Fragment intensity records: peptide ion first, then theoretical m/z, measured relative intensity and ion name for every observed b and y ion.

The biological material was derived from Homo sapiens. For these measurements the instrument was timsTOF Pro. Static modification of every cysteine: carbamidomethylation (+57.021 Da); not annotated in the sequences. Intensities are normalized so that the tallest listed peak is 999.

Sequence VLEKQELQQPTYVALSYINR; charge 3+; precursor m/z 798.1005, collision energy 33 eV
213.160 560 b2
289.162 461 y2
342.202 810 b3
383.216 488 y6++
402.246 705 y3
420.745 566 b7++
470.297 344 b4
484.774 50 b8++
548.803 871 b9++
549.801 444 y9++
565.309 999 y4
597.330 477 b10++
598.356 200 b5
648.851 516 y11++
652.341 633 y5
712.880 344 y12++
727.398 311 b6
729.385 61 b12++
765.425 433 y6
778.920 627 b13++
814.438 594 b14++
836.462 827 y7
840.483 305 b7
935.531 294 y8
968.541 211 b8
1096.600 255 b9
1098.594 350 y9
1147.113 228 y19++
1199.642 505 y10
1296.695 616 y11

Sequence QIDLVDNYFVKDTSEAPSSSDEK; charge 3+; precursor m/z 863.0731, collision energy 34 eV
357.177 973 b3
391.182 566 y3
518.725 628 y10++
565.246 521 y5
569.249 663 y11++
569.329 530 b5
626.762 601 y12++
652.278 557 y6
690.810 999 y13++
740.344 840 y14++
749.331 637 y7
813.878 804 y15++
820.368 637 y8
895.410 769 y16++
919.944 513 b16++
949.411 451 y9
952.431 672 y17++
961.463 875 b8
1009.945 672 y18++
1059.479 742 y19++
1099.018 513 b20++
1116.021 610 y20++
1137.491 486 y11
1173.535 504 y21++
1207.599 672 b10

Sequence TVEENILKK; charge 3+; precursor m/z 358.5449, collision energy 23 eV
275.208 888 y2
330.166 999 b3
372.734 943 y6++
388.292 744 y3
501.376 733 y4
615.419 477 y5
744.461 999 y6
873.504 500 y7

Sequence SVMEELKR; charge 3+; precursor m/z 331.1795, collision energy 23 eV
303.214 593 y2
337.695 539 y5++
403.215 853 y6++
416.298 619 y3
545.341 999 y4
674.383 853 y5
805.424 460 y6

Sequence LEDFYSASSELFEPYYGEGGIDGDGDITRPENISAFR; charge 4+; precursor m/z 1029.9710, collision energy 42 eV
652.359 607 y11++
795.897 676 y14++
824.408 584 y15++
826.362 669 b7
881.921 607 y16++
995.485 784 y19++
1060.006 999 y20++
1088.517 484 y21++
1129.468 669 b10